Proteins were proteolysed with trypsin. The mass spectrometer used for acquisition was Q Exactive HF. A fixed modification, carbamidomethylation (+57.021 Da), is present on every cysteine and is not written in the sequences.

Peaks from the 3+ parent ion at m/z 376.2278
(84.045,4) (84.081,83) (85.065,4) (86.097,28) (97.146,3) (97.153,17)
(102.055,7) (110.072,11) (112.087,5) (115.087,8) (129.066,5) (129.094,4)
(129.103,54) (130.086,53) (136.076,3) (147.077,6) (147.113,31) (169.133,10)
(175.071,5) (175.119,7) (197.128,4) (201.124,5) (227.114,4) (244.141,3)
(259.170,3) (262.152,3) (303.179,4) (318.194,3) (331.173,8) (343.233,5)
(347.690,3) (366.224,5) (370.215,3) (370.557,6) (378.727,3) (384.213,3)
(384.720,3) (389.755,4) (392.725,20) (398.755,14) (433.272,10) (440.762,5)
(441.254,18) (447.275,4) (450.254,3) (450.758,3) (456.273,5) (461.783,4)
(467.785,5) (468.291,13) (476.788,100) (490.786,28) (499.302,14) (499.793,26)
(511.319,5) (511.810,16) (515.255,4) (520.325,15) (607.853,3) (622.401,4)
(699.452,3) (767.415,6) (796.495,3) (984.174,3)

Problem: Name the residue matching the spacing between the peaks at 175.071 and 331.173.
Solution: gap=156.102; residue=arginine (R); residue mass=156.101

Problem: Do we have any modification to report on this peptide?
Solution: No, none.

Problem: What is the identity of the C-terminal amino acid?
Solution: It is lysine (K).

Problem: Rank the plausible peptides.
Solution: SSRPSLRPVK (99%)

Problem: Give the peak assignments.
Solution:
| m/z | ion |
|---|---|
| 147.113 | y1 |
| 343.233 | y3 |
| 699.452 | y6 |
| 796.495 | y7 |
| 398.755 | y7++ |
| 520.325 | y9++ |
| 175.071 | b2 |
| 331.173 | b3 |
| 515.255 | b5 |
| 392.725 | b7++ |
| 441.254 | b8++ |
| 490.786 | b9++ |
| 129.103 | y1-H2O |
| 130.086 | y1-NH3 |
| 389.755 | y7-H2O++ |
| 468.291 | y8-NH3++ |
| 511.319 | y9-H2O++ |
| 511.810 | y9-NH3++ |
| 767.415 | b7-NH3 |
| 384.213 | b7-NH3++ |
| 147.077 | a2 |
| 303.179 | a3 |
| 370.557 | parent-NH3+++ |
| 84.081 | imm(K-NH3) |
| 86.097 | imm(L/I) |
| 112.087 | imm(R-NH3) |

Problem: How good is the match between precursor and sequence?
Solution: Calculation gives m/z 376.2279, hence an error of -0.2 ppm.

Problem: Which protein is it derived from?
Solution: Vitellogenin A (VgA, A0A1L5LBJ0, Locusta migratoria), residues 1254 to 1263.

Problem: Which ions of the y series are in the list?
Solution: y1, y3, y6, y7 and y9.